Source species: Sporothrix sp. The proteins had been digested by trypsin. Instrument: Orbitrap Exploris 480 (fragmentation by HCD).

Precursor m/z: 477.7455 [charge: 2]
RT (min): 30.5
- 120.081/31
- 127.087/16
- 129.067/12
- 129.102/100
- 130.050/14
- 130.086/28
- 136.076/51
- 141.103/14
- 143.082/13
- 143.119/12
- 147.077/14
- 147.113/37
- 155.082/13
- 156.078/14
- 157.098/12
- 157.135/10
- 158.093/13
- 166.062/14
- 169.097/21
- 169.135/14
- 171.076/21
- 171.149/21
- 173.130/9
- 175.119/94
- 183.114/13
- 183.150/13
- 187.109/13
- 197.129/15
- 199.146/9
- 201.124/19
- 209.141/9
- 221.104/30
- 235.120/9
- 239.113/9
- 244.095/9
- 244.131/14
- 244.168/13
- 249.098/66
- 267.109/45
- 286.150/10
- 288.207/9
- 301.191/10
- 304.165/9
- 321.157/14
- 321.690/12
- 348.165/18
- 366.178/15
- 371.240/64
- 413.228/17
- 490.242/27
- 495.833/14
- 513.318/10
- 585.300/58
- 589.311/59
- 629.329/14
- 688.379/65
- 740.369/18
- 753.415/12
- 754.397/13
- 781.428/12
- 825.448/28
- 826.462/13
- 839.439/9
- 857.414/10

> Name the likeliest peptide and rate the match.
EHVVWER (0.99)

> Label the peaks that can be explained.
158.093 (y1-NH3); 175.119 (y1); 239.113 (a2); 249.098 (b2-H2O); 267.109 (b2); 286.150 (y2-H2O); 304.165 (y2); 348.165 (b3-H2O); 366.178 (b3); 413.228 (y6(2+)); 490.242 (y3); 589.311 (y4); 688.379 (y5)

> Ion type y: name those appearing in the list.
y1, y2, y3, y4, y5 and y6.

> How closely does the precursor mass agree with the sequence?
The m/z calculates to 477.7432, so the error is +4.7 ppm.